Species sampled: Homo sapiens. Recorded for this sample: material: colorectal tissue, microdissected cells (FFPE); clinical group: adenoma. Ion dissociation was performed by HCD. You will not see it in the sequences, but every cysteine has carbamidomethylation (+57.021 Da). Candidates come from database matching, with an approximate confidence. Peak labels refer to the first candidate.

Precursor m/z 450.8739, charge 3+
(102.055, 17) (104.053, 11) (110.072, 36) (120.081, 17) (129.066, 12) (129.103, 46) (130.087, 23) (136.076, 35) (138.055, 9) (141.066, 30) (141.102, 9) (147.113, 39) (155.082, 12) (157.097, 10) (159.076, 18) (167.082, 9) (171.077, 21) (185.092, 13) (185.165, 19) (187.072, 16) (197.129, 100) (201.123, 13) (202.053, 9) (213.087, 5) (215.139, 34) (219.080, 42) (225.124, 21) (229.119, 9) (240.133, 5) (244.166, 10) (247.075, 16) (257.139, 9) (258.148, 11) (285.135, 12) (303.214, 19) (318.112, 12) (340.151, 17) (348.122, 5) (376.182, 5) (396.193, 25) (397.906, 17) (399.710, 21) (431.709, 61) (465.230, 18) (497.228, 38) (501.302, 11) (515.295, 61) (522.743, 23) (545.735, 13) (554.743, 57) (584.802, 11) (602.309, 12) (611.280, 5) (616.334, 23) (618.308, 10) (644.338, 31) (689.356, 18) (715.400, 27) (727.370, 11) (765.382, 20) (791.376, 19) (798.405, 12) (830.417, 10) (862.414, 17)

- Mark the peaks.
  y1+ +K (147.11), y2+ +R (303.21), y4+ +PD (515.30), y4++ (258.15), y5+ +E (644.34), y6+ +M(+15.99) (791.38), y6++ (396.19), y7+ +A (862.41), y7++ (431.71), y8++ +M (497.23), y9++ +D (554.74), y10++ +L (611.28), y1-H2O+ (129.10), y1-NH3+ (130.09), y6-CH4SO+ (727.37), y7-CH4SO++ (399.71), y8-CH4SO++ (465.23), y9-CH4SO++ (522.74), y9-H2O++ (545.74), b2-H2O+ (225.12), b3-H2O+ (340.15), a1+ (102.06), a2+ (215.14), int(DMA) (318.11), int(AM(+15.99)E) (348.12), immonium M (104.05)

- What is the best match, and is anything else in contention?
  ELDMAM(+15.99)EPDRK
Probability correct: 99%

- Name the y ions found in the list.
  y1, y2, y4, y5, y6, y7, y8, y9 and y10.